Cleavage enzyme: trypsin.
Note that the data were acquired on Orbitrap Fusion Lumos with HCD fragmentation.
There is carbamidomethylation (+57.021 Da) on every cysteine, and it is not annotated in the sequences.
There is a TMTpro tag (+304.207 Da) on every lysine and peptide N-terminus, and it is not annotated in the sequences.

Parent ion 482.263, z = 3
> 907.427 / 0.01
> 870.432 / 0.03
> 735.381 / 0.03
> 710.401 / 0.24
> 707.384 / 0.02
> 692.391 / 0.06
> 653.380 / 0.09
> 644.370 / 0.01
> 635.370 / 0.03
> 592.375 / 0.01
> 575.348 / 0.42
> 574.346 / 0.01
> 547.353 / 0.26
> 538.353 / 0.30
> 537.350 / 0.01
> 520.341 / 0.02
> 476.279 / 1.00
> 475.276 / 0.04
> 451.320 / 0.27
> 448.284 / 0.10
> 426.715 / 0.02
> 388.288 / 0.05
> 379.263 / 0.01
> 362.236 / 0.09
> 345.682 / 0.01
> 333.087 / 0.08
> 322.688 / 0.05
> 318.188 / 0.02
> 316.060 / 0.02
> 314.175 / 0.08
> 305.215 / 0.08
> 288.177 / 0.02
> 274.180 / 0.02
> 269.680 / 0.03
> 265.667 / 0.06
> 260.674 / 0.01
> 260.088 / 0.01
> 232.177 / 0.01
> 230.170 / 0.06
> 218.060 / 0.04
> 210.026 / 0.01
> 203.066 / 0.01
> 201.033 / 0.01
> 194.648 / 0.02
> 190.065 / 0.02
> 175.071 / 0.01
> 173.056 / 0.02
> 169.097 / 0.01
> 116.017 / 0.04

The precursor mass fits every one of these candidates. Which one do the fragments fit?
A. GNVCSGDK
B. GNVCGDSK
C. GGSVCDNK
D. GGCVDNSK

Answer: B (GNVCGDSK). b and y ions with a match: 7 for A, 11 for B, 2 for C and 5 for D.

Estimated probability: 99%
Marked peaks: 173.06 -> int. GD, 175.07 -> int. DS-CO, 190.07 -> int. CG-CO, 203.07 -> int. DS, 218.06 -> int. CG, 260.09 -> int. GDS, 260.67 -> y2-H2O++, 269.68 -> y2++, 305.22 -> cleaved tag, 318.19 -> y3-H2O++, 333.09 -> int. CGD, 362.24 -> b1+, 426.72 -> y5-H2O++, 448.28 -> a2+, 451.32 -> y1+, 476.28 -> b2+, 520.34 -> y2-H2O+, 538.35 -> y2+, 547.35 -> a3+, 575.35 -> b3+, 635.37 -> y3-H2O+, 653.38 -> y3+, 692.39 -> y4-H2O+, 707.38 -> a4+, 710.40 -> y4+, 735.38 -> b4+, 870.43 -> y5+, 907.43 -> b6+